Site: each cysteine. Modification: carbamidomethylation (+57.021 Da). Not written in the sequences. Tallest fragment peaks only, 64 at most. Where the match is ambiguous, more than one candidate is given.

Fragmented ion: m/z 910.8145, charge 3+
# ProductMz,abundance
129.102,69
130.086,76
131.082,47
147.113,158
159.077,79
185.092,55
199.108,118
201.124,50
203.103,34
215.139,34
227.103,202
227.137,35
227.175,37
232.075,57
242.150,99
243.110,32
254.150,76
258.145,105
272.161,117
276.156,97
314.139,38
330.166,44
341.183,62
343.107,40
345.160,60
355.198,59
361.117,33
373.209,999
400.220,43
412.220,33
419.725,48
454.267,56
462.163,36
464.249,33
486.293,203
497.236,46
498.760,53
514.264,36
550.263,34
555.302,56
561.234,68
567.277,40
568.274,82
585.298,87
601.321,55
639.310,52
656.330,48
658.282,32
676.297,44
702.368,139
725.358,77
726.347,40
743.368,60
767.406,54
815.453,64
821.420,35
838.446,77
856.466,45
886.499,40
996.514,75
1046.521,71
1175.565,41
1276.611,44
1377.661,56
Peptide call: SALQNAASIASLLLTTECAITDIPEK
Assignment confidence: confident, 99%
Modifications: only the fixed ones
Elemental formula: C117H200N30O42S
Cleavages seen: 17 of 25
Organism: Treponema denticola
Observed mass: 2729.422 Da
Residues whose order the peaks leave open: S1-A2, A7-S8, I9-L14, C18-A19
Fragment matches: {"147.113": "y1", "276.156": "y2", "373.209": "y3", "486.293": "y4", "601.321": "y5", "702.368": "y6", "815.453": "y7", "1046.521": "y9", "1175.565": "y10", "1276.611": "y11", "1377.661": "y12", "159.077": "b2", "272.161": "b3", "400.220": "b4", "514.264": "b5", "585.298": "b6", "743.368": "b8", "129.102": "y1-H2O", "130.086": "y1-NH3", "258.145": "y2-H2O", "355.198": "y3-H2O", "254.150": "b3-H2O", "497.236": "b5-NH3", "568.274": "b6-NH3", "639.310": "b7-NH3", "725.358": "b8-H2O", "726.347": "b8-NH3", "838.446": "b9-H2O", "996.514": "b11-H2O", "131.082": "a2", "185.092": "internal-TT-H2O", "199.108": "internal-PE-CO", "201.124": "internal-SI", "203.103": "internal-TT", "215.139": "internal-LT", "227.103": "internal-PE", "227.175": "internal-LL", "232.075": "internal-CA", "242.150": "internal-LQ", "243.110": "internal-QN", "330.166": "internal-ITD", "343.107": "internal-ECA-H2O", "345.160": "internal-CAI", "361.117": "internal-ECA", "462.163": "internal-TECA"}

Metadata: Taxon: Treponema denticola ATCC 35405. Sample details: strain: ATCC 35405. Digest: trypsin. The spectra come from Q Exactive, and fragmentation was by HCD.